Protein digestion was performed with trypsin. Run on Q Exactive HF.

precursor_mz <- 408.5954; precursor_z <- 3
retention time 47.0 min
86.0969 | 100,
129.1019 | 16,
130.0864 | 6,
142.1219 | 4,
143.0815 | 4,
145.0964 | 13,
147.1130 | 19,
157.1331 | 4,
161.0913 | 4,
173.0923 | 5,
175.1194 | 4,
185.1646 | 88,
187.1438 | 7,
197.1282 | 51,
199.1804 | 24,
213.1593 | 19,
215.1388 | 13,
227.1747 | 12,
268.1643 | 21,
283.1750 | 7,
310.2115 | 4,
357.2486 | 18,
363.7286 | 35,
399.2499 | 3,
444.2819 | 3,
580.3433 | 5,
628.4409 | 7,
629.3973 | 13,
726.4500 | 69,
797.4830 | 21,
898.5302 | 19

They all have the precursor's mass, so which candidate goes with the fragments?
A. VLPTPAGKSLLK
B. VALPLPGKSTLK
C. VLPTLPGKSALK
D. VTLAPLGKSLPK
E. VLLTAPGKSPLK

The answer is E. Matches (b and y ions) = 4 for A, 1 for B, 3 for C, 4 for D and 10 for E.

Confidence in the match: very strong, 99%
Fragment matches: 86.0969 imm. L/I, 185.1646 a2, 726.4500 y7, 197.1282 internal-LT-H2O, 363.7286 y7^2, 199.1804 internal-LL-CO, 797.4830 y8, 147.1130 y1, 213.1593 b2, 898.5302 y9, 357.2486 y3, 129.1019 y1-H2O, 629.3973 y6, 215.1388 internal-LT, 145.0964 internal-TA-CO, 227.1747 internal-LL, 187.1438 internal-LT-CO, 283.1750 internal-PGK, 130.0864 y1-NH3, 580.3433 internal-PGKSPL, 173.0923 internal-TA, 444.2819 y4, 399.2499 y8^2